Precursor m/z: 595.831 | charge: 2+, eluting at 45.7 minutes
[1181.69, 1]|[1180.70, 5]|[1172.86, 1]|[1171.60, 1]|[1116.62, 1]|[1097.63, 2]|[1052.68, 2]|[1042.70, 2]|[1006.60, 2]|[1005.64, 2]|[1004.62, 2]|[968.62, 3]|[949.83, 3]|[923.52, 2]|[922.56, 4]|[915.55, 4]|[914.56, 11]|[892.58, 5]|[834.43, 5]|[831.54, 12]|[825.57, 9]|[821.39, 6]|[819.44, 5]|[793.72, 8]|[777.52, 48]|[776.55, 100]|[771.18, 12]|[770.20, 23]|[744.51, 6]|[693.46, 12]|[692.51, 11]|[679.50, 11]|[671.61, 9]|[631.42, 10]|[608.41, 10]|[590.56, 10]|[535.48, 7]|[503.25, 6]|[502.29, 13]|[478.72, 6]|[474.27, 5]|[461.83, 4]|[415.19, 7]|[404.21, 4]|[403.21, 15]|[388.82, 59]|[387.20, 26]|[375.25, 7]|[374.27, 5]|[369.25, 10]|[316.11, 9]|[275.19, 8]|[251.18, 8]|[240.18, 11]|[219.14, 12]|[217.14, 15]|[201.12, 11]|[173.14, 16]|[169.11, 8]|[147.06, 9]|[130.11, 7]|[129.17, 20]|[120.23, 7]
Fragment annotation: 147.06 -> y1, 275.19 -> y2, 374.27 -> y3, 608.41 -> y5, 679.50 -> y6, 776.55 -> y7, 388.82 -> y7^2, 169.11 -> b2, 316.11 -> b3, 415.19 -> b4, 129.17 -> y1-18, 1004.62 -> y9-18, 387.20 -> a4, 120.23 -> imm(F), 777.52 -> y7 iso1
Top candidate: [Gln->pyro-Glu]-QGFVPAAYVKK (very high, 99%)
Elemental formula: C58H87N13O14; Calculated monoisotopic mass: 1189.6495 Da; Backbone bonds with an ion: 8 of 10; Source protein: Spectrin alpha chain, non-erythrocytic 1 (Sptan1, P16546); Location: 1013-1023; Measured neutral mass: 1189.647 Da

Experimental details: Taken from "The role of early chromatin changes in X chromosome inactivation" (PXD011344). Biological source: Mus musculus. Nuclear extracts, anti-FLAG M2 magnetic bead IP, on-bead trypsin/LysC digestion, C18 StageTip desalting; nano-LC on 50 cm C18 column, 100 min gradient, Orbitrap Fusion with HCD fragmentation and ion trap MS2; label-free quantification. Recorded for this sample: strain: TX1072 female embryonic stem cell line or derived clone; material: embryonic stem cell nuclear extract; extract: anti-FLAG immunoprecipitation, on-bead digest. The proteins had been digested by trypsin. Fragmentation by HCD; spectra measured on Orbitrap Fusion. MS2 resolution: low (0.5 m/z tolerance).